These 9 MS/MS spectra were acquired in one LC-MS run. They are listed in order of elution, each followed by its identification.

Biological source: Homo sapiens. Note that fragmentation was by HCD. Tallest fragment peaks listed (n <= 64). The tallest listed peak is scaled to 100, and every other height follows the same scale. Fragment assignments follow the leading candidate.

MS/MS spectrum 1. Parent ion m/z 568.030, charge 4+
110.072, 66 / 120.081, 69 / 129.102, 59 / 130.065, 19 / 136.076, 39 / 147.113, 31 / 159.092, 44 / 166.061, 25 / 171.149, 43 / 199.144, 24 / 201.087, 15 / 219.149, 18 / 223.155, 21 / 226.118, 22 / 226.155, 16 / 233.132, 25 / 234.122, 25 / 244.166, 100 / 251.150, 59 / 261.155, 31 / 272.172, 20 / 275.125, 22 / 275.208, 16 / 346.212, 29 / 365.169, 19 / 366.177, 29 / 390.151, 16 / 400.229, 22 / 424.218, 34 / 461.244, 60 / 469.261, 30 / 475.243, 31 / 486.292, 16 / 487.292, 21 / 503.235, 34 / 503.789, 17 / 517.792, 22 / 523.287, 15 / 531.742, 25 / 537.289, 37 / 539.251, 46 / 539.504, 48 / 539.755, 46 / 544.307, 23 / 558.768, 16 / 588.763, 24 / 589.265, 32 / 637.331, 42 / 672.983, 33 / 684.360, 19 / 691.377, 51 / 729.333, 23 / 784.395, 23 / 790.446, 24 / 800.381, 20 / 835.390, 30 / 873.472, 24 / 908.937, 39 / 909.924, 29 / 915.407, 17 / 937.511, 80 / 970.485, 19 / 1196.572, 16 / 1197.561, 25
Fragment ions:
  147.11 y1
  261.16 y2
  424.22 y3
  523.29 y4
  637.33 y5
  784.40 y6
  970.49 y7
  1196.57 y9
  129.10 y1-H2O
  366.18 LDH internal
  390.15 DHH internal
  503.24 LDHH internal
  110.07 H immonium
  120.08 F immonium
  136.08 Y immonium
  159.09 W immonium
Peptide call: LQ(+0.98)AEKLDHHPEWFNVYNK
Confidence: 0.85
Close rivals: something unlisted 0.15
Molecular formula: C105H149N27O30 | Calculated monoisotopic mass: 2268.0964 Da | Bond coverage: 8 of 17 | Species: Homo sapiens | Measured neutral mass: 2268.091 Da | Order taken from the database: L1-H9, P10-E11

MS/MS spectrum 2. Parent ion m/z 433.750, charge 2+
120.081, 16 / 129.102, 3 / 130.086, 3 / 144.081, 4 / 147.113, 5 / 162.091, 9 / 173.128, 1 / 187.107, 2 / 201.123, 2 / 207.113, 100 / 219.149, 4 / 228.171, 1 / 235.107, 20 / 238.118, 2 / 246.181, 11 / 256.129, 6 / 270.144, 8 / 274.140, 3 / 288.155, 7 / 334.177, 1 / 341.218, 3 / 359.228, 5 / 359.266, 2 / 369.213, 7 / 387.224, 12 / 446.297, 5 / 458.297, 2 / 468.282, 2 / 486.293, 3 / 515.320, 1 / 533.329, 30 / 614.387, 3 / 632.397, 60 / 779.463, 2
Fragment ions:
  147.11 y1
  246.18 y2
  359.27 y3
  446.30 y4
  533.33 y5
  632.40 y6
  779.46 y7
  235.11 b2
  334.18 b3
  129.10 y1-H2O
  130.09 y1-NH3
  228.17 y2-H2O
  515.32 y5-H2O
  614.39 y6-H2O
  207.11 a2
  173.13 SL-CO internal
  187.11 VS internal
  201.12 SL internal
  256.13 VSS-H2O internal
  270.14 SSL-H2O internal
  274.14 VSS internal
  288.16 SSL internal
  387.22 VSSL internal
  120.08 F immonium
Peptide call: SFVSSLVK
Confidence: 0.90
Molecular formula: C40H67N9O12 | Calculated monoisotopic mass: 865.4909 Da | Bond coverage: 7 of 7 | Species: Homo sapiens | Measured neutral mass: 865.485 Da | Order taken from the database: none

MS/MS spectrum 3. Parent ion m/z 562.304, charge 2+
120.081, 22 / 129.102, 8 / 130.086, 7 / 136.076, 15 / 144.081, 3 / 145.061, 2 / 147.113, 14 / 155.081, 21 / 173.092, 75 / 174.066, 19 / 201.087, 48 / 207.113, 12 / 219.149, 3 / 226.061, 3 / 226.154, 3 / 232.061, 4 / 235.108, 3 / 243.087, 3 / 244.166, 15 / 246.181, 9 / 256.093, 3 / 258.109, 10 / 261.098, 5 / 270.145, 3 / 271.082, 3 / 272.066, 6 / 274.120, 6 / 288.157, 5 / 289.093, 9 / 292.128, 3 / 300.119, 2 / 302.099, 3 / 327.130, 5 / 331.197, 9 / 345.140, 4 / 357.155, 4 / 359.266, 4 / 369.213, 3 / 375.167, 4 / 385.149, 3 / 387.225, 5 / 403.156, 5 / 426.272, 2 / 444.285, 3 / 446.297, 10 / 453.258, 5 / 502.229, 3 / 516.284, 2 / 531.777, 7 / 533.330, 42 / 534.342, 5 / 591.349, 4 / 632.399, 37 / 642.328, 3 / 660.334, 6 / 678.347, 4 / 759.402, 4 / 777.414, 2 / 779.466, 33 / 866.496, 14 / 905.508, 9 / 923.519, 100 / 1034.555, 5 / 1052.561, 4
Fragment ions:
  147.11 y1
  246.18 y2
  359.27 y3
  446.30 y4
  533.33 y5
  632.40 y6
  779.47 y7
  866.50 y8
  923.52 y9
  1052.56 y10
  201.09 b2
  258.11 b3
  345.14 b4
  129.10 y1-H2O
  130.09 y1-NH3
  905.51 y9-H2O
  453.26 y9-H2O²⁺
  1034.56 y10-H2O
  327.13 b4-H2O
  173.09 a2
  145.06 GS internal
  207.11 SF-CO internal
  235.11 SF internal
  270.15 SSL-H2O internal
  274.12 GSF-H2O internal
  288.16 SSL internal
  292.13 GSF internal
  387.23 VSSL internal
  120.08 F immonium
Peptide call: AEGSFVSSLVK
Confidence: 0.99
Molecular formula: C50H82N12O17 | Calculated monoisotopic mass: 1122.5921 Da | Bond coverage: 10 of 10 | Species: Homo sapiens | Measured neutral mass: 1122.593 Da | Order taken from the database: none

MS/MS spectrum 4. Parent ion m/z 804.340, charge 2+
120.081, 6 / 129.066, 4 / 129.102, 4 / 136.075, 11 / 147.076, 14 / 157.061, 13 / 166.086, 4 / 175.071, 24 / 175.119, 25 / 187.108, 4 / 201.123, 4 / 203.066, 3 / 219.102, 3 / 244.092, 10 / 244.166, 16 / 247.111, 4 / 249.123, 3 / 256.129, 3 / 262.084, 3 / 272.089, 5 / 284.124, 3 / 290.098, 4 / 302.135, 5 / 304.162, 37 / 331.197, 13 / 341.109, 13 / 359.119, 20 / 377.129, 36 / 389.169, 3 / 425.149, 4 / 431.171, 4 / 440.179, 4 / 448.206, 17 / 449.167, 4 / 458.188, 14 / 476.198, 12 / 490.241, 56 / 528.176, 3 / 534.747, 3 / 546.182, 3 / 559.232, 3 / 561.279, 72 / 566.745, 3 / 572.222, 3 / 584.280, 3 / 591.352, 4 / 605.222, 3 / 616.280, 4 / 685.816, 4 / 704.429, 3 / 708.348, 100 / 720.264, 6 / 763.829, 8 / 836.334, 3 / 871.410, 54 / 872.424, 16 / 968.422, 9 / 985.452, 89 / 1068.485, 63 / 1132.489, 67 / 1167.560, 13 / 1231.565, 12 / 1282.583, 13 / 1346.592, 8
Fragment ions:
  175.12 y1
  304.16 y2
  490.24 y3
  561.28 y4
  708.35 y5
  871.41 y6
  985.45 y7
  1132.49 y8
  566.75 y8²⁺
  1231.57 y9
  616.28 y9²⁺
  1346.59 y10
  175.07 b2
  377.13 b4
  476.20 b5
  968.42 y7-NH3
  1068.49 y8-CH4SO
  534.75 y8-CH4SO²⁺
  1167.56 y9-CH4SO
  584.28 y9-CH4SO²⁺
  1282.58 y10-CH4SO
  157.06 b2-H2O
  244.09 b3-H2O
  359.12 b4-H2O
  458.19 b5-H2O
  559.23 b6-CH4SO
  605.22 b6-H2O
  147.08 a2
  448.21 a5
  203.07 SD internal
  247.11 VM(+15.99) internal
  262.08 M(+15.99)N internal
  272.09 SSD-H2O internal
  284.12 SDV-H2O internal
  290.10 SSD internal
  302.14 SDV internal
  389.17 SSDV internal
  425.15 M(+15.99)NY internal
  449.17 SDVM(+15.99) internal
  120.08 F immonium
  136.08 Y immonium
Peptide call: SSSDVM(+15.99)NYFAWER
Confidence: 0.99
Molecular formula: C70H98N18O24S | Calculated monoisotopic mass: 1606.6722 Da | Bond coverage: 11 of 12 | Species: Homo sapiens | Measured neutral mass: 1606.665 Da | Order taken from the database: none

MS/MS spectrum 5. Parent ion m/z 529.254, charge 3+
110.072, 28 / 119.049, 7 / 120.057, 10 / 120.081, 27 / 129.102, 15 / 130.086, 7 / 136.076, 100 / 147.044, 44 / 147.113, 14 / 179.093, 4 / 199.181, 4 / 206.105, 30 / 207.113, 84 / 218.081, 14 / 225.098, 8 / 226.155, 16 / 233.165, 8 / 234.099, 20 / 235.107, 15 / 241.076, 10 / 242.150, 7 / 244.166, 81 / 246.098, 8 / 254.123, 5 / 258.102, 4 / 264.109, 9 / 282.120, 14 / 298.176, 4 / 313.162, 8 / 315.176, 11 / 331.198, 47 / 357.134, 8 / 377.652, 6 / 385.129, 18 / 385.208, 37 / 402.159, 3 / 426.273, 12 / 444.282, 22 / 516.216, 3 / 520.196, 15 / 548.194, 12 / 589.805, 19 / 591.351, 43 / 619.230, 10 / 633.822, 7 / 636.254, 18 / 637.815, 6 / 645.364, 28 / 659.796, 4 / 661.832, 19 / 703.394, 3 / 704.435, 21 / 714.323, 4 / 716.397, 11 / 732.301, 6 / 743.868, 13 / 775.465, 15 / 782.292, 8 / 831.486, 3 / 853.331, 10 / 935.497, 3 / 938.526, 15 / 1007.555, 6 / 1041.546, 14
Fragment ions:
  147.11 y1
  244.17 y2
  331.20 y3
  444.28 y4
  591.35 y5
  704.44 y6
  775.47 y7
  661.83 y11²⁺
  129.10 y1-H2O
  130.09 y1-NH3
  226.16 y2-H2O
  426.27 y4-H2O
  207.11 YA-CO internal
  225.10 SH internal
  235.11 YA internal
  264.11 GSH-H2O internal
  282.12 GSH internal
  298.18 LSP internal
  385.13 SHC(+57.02) internal
  548.19 SHC(+57.02)Y internal
  110.07 H immonium
  120.08 F immonium
  136.08 Y immonium
Peptide call: (+43.01)-YGSHC(+57.02)YALFLSPK
Confidence: 0.99
Molecular formula: C73H104N18O20S | Calculated monoisotopic mass: 1584.7395 Da | Bond coverage: 8 of 12 | Species: Homo sapiens | Measured neutral mass: 1584.740 Da | Order taken from the database: Y1-G2, S3-Y6

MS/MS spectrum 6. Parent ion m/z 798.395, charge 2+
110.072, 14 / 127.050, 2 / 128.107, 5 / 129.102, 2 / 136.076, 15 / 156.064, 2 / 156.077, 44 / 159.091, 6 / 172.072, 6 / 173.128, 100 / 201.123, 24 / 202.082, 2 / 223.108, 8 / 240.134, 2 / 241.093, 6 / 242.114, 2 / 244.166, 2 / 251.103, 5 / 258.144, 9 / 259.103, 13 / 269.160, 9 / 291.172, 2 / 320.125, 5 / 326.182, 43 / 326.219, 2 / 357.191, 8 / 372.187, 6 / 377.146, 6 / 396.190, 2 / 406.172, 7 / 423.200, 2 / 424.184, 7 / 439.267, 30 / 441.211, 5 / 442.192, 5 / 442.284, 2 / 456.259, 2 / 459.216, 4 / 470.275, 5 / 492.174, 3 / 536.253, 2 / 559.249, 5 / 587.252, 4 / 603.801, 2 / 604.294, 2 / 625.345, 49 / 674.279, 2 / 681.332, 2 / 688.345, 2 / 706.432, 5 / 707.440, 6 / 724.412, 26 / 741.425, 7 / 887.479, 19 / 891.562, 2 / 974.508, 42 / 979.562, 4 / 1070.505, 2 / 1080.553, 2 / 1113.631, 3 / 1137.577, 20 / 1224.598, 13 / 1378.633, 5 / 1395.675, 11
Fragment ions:
  156.08 y1
  269.16 y2
  326.18 y3
  439.27 y4
  625.35 y5
  724.41 y6
  887.48 y7
  974.51 y8
  1137.58 y9
  1224.60 y10
  1395.68 y12
  201.12 b2
  258.14 b3
  372.19 b4
  459.22 b5
  603.80 y10-H2O²⁺
  1378.63 y12-NH3
  240.13 b3-H2O
  441.21 b5-H2O
  442.19 b5-NH3
  173.13 a2
  172.07 GN internal
  202.08 NS internal
  223.11 SY-CO internal
  241.09 GNS-H2O internal
  251.10 SY internal
  259.10 GNS internal
  357.19 WIG internal
  456.26 VWIG internal
  470.28 WIGL internal
  536.25 SYVW internal
  110.07 H immonium
  136.08 Y immonium
  159.09 W immonium
Peptide call: SIGNSYSYVWIGLH
Confidence: 0.99
Molecular formula: C75H106N18O21 | Calculated monoisotopic mass: 1594.7780 Da | Bond coverage: 12 of 13 | Species: Homo sapiens | Measured neutral mass: 1594.775 Da | Order taken from the database: S1-I2

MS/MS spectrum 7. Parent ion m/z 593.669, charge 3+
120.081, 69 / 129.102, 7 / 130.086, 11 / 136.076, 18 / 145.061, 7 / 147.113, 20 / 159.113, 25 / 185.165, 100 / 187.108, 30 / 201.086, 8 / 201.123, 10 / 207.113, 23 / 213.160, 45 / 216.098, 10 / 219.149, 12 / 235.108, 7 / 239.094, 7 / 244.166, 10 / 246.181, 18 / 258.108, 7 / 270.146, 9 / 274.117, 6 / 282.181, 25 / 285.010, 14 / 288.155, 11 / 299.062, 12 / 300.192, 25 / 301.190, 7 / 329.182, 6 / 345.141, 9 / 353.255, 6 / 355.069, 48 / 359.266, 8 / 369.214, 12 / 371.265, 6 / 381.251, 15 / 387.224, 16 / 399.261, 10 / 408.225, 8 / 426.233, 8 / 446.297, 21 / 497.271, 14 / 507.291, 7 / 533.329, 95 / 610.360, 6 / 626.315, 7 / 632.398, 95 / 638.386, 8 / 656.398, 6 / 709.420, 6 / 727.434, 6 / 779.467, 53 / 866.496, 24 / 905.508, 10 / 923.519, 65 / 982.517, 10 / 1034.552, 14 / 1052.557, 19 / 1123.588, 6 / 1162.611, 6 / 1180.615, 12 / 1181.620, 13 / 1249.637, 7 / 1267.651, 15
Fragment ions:
  147.11 y1
  246.18 y2
  359.27 y3
  446.30 y4
  533.33 y5
  632.40 y6
  779.47 y7
  866.50 y8
  923.52 y9
  1052.56 y10
  1180.62 y12
  1267.65 y13
  213.16 b2
  300.19 b3
  399.26 b4
  656.40 b7
  727.43 b8
  129.10 y1-H2O
  130.09 y1-NH3
  905.51 y9-H2O
  1034.55 y10-H2O
  1162.61 y12-H2O
  1249.64 y13-H2O
  282.18 b3-H2O
  381.25 b4-H2O
  638.39 b7-H2O
  709.42 b8-H2O
  982.52 b11-H2O
  185.17 a2
  371.27 a4
  145.06 SG internal
  159.11 VS-CO internal
  187.11 VS internal
  201.09 AE internal
  201.12 LS internal
  207.11 SF-CO internal
  216.10 SGA internal
  235.11 SF internal
  258.11 GAE internal
  270.15 SSL-H2O internal
  288.16 SSL internal
  329.18 LSGA internal
  345.14 SGAE internal
  387.22 SVLS internal
  120.08 F immonium
  1181.62 y12+i
Peptide call: LVSVLSGAEGSFVSSLVK
Confidence: 0.99
Molecular formula: C80H135N19O26 | Calculated monoisotopic mass: 1777.9826 Da | Bond coverage: 16 of 17 | Species: Homo sapiens | Measured neutral mass: 1777.985 Da | Order taken from the database: L1-V2

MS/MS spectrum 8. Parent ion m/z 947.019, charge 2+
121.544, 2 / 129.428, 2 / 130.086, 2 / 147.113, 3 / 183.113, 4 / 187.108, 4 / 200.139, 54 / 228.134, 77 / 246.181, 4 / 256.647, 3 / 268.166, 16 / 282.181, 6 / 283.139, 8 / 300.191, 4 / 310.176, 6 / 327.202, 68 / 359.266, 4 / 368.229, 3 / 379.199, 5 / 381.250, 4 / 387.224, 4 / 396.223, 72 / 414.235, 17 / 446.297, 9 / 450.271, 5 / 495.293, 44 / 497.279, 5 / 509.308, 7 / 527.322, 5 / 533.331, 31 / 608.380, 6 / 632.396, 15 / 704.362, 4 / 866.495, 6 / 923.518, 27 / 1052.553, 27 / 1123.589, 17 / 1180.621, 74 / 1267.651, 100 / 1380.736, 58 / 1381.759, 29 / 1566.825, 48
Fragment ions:
  147.11 y1
  246.18 y2
  359.27 y3
  446.30 y4
  533.33 y5
  632.40 y6
  866.50 y8
  923.52 y9
  1052.55 y10
  1123.59 y11
  1180.62 y12
  1267.65 y13
  1380.74 y14
  1566.83 y16
  228.13 b2
  327.20 b3
  414.24 b4
  130.09 y1-NH3
  310.18 b3-NH3
  396.22 b4-H2O
  495.29 b5-H2O
  608.38 b6-H2O
  200.14 a2
  187.11 VS internal
  282.18 LVS-H2O internal
  300.19 LVS internal
  387.22 SVLS internal
Peptide call: NLVSVLSGAEGSFVSSLVK
Confidence: 0.99
Molecular formula: C84H141N21O28 | Calculated monoisotopic mass: 1892.0255 Da | Bond coverage: 16 of 18 | Species: Homo sapiens | Measured neutral mass: 1892.023 Da | Order taken from the database: N1-L2, S12-F13

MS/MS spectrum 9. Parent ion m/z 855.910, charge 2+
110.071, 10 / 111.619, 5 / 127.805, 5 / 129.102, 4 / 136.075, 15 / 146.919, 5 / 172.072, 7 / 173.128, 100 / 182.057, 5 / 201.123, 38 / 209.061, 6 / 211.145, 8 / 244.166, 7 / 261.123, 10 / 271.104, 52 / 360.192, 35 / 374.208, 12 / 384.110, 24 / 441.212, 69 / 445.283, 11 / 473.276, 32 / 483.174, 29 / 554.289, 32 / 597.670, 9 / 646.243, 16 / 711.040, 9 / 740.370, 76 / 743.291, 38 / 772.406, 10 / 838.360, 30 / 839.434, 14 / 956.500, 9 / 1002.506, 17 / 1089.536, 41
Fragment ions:
  271.10 y2
  441.21 y4
  554.29 y5
  740.37 y6
  839.43 y7
  1002.51 y8
  1089.54 y9
  201.12 b2
  173.13 a2
  172.07 GN internal
  110.07 H immonium
  136.08 Y immonium
Peptide call: SIGNSYSYVWIGLHD
Confidence: 0.99
Molecular formula: C79H111N19O24 | Calculated monoisotopic mass: 1709.8049 Da | Bond coverage: 8 of 14 | Species: Homo sapiens | Measured neutral mass: 1709.805 Da | Order taken from the database: S1-I2, G3-Y6, G12-L13, H14-D15